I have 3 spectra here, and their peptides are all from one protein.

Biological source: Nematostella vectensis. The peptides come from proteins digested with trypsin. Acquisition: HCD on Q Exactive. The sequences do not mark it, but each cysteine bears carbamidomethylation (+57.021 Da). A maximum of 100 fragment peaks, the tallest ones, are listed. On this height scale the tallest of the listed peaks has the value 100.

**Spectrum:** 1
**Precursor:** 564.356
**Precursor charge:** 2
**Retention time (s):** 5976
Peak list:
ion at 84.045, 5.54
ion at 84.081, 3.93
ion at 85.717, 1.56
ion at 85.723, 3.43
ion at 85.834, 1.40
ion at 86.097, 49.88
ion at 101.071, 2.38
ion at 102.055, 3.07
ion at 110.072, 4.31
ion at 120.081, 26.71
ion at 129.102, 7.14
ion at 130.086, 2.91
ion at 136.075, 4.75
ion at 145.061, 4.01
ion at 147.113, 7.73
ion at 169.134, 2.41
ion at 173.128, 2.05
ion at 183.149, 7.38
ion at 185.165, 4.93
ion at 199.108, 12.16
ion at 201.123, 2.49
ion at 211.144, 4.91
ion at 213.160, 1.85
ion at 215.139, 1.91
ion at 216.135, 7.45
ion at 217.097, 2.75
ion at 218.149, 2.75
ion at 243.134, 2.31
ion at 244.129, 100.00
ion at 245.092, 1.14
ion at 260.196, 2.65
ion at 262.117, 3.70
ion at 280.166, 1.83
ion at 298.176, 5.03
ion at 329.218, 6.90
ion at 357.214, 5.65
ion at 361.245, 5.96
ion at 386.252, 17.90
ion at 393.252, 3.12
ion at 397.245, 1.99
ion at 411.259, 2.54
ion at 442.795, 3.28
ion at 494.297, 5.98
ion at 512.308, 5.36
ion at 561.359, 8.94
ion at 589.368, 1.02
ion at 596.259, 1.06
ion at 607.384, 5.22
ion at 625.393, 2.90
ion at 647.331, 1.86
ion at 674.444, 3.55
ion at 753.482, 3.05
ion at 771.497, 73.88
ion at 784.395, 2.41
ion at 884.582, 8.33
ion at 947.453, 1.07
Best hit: SGVIPISLTLK
Chance of being right: 99%
Fragment matches: Imm-K-NH3 (84.081); Imm-L/I (86.097); y1-H2O (129.102); y1-NH3 (130.086); b2 (145.061); y1 (147.113); int(IS-CO) (173.128); int(IP-CO) (183.149); int(VI-CO) (185.165); int(IS) (201.123); int(IP) (211.144); int(VI) (213.160); int(LT) (215.139); a3 (216.135); b3 (244.129); y2 (260.196); int(PIS-H2O) (280.166); int(PIS) (298.176); a4 (329.218); b4 (357.214); y3 (361.245); y7²⁺ (386.252); int(IPIS) (411.259); y8²⁺ (442.795); int(PISLT) (512.308); y5 (561.359); int(PISLTL) (625.393); y6 (674.444); y7-H2O (753.482); y7 (771.497); y8 (884.582)

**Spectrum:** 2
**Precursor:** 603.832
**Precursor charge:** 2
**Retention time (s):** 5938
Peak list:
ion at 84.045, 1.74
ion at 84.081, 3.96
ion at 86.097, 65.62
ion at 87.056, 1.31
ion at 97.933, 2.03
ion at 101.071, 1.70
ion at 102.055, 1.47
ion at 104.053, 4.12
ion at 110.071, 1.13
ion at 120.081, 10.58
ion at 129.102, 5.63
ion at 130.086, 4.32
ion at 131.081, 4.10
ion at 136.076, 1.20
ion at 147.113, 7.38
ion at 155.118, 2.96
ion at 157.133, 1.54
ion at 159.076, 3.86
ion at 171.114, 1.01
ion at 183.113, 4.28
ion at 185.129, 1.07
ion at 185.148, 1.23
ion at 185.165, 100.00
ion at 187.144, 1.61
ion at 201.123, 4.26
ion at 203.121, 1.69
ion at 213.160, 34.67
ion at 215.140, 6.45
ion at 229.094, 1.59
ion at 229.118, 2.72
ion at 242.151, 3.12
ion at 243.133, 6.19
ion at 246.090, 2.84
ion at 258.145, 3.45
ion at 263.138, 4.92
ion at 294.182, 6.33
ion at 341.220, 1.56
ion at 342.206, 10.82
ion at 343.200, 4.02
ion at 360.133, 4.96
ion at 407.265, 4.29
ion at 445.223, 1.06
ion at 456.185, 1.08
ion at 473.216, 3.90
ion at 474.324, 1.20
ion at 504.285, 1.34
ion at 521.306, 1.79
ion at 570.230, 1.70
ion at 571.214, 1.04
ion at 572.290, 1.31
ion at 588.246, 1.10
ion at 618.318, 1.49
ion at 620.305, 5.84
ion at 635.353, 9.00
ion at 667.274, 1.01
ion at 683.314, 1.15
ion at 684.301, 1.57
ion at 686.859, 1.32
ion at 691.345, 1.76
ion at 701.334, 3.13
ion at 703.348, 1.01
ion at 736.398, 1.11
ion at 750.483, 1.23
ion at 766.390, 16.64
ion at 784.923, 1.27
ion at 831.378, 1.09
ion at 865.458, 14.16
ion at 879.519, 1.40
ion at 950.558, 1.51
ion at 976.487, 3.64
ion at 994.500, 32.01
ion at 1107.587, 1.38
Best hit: VIEVMNNLFK
Chance of being right: 99%
Fragment matches: Imm-E-H2O (84.045); Imm-K-NH3 (84.081); Imm-L/I (86.097); Imm-N (87.056); Imm-E (102.055); Imm-M (104.053); Imm-F (120.081); y1-H2O (129.102); y1-NH3 (130.086); y1 (147.113); a2 (185.165); int(EV-CO) (201.123); b2 (213.160); int(IE-CO) (215.140); int(NN) (229.094); int(EV) (229.118); int(IE) (243.133); int(MN) (246.090); y2 (294.182); b3 (342.206); int(MNN) (360.133); y3 (407.265); int(MNNL) (473.216); y4-NH3 (504.285); y4 (521.306); y5-NH3 (618.318); y5 (635.353); y6 (766.390); y7 (865.458); y8-H2O (976.487); y8 (994.500); y9 (1107.587)

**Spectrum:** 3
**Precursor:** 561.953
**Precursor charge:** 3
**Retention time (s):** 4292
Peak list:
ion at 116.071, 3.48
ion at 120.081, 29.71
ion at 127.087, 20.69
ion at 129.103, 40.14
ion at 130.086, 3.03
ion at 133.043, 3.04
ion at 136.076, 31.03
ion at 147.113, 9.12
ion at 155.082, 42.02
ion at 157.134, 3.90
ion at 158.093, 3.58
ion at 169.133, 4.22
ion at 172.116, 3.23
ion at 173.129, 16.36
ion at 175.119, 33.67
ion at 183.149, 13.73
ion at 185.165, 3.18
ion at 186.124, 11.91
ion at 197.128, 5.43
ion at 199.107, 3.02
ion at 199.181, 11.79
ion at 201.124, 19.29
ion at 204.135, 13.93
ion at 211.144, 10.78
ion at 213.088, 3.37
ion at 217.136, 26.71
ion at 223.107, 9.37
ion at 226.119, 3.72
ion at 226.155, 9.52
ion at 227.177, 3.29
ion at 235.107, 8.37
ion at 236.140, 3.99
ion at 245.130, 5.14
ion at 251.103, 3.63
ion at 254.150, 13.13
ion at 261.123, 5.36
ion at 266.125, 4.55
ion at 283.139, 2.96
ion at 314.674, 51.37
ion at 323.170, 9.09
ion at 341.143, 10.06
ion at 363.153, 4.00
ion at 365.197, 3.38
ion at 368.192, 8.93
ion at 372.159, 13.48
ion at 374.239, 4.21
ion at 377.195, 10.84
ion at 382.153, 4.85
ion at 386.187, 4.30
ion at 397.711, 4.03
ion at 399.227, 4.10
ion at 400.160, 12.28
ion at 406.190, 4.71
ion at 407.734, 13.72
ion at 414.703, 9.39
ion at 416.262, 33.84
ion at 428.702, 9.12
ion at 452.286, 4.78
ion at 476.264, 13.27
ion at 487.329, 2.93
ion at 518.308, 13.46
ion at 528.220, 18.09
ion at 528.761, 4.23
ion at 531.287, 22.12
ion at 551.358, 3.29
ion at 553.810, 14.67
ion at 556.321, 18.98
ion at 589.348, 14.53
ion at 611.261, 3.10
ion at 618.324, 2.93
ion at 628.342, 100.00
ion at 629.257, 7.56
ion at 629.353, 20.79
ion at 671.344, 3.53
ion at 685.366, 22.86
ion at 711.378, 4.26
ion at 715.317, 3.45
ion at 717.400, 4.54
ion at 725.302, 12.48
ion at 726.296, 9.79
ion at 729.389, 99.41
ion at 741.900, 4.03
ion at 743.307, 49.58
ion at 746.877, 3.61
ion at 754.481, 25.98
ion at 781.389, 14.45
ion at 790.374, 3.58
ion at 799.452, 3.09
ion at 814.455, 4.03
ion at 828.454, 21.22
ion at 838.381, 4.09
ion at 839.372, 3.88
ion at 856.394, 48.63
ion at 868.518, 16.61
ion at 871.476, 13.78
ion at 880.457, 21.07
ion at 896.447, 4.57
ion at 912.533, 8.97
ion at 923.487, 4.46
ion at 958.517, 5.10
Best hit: DFHQTNIVTPDQIR
Chance of being right: 99%
Fragment matches: Imm-F (120.081); y1-NH3 (158.093); int(VT-CO) (173.129); y1 (175.119); int(TP) (199.107); int(VT) (201.124); int(PD) (213.088); a2 (235.107); int(HQ) (266.125); y5²⁺ (314.674); int(PDQ) (341.143); b6-H2O²⁺ (363.153); y6²⁺ (365.197); b6²⁺ (372.159); b3-H2O (382.153); b3 (400.160); y3 (416.262); b7²⁺ (428.702); b4 (528.220); b9²⁺ (528.761); y4 (531.287); b5-H2O (611.261); y5 (628.342); y12²⁺ (711.378); a6 (715.317); b6-H2O (725.302); y6 (729.389); b6 (743.307); y7 (828.454); b7-H2O (838.381); b7-NH3 (839.372); b7 (856.394)
Probably mixed in: GPVNPAVLAVGK, 2+, precursor 561.34. Ions: y1 (147.113); b2 (155.082); y2 (204.135); b3 (254.150); b4 (368.192); y4 (374.239); y8 (754.481)

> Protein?
Programmed cell death protein 4 (NEMVEDRAFT_v1g233387, A7SMV1).

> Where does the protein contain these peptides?
VIEVMNNLFK (356-365), DFHQTNIVTPDQIR (366-379), SGVIPISLTLK (413-423).

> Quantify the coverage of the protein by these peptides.
They account for 35 of the protein's 443 residues (8%).